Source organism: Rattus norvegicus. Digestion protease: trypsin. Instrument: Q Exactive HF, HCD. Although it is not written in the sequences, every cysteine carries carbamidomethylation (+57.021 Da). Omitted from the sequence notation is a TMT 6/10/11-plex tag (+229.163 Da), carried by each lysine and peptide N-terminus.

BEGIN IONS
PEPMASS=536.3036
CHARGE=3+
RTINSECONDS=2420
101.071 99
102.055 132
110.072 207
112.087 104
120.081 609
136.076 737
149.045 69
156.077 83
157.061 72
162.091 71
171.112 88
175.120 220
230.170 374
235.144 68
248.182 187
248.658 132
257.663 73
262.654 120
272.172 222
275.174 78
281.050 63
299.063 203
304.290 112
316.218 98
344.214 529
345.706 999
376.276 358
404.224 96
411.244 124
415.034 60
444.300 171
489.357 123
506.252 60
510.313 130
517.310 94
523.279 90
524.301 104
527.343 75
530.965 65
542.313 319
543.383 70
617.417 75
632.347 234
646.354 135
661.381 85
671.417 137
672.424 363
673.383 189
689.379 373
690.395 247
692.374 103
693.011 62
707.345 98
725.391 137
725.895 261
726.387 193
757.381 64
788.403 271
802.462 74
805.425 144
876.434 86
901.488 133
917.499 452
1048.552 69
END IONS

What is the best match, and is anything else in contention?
{"NPTFLDYVRPR": 0.99}

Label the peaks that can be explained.
R-NH3 immonium 112.09, F immonium 120.08, Y immonium 136.08, y1 175.12, intact tag 230.17, y2 272.17, a1 316.22, b1 344.21, y5++ 345.71, y3-NH3 411.24, y4-NH3 510.31, b3-H2O 524.30, y4 527.34, b3 542.31, y10++ 632.35, y5-NH3 673.38, b4 689.38, y5 690.40, y6-NH3 788.40, b5 802.46, y6 805.43, y7-NH3 901.49, b6 917.50, y8-NH3 1048.55

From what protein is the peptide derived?
Sterol O-acyltransferase 1 (Soat1, O70536), residues 527 to 537.

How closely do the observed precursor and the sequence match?
theoretical_mz=536.3016; error=+3.7 ppm.

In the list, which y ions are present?
y1, y2, y4, y5, y6 and y10.

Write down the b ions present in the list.
b1, b3, b4, b5 and b6.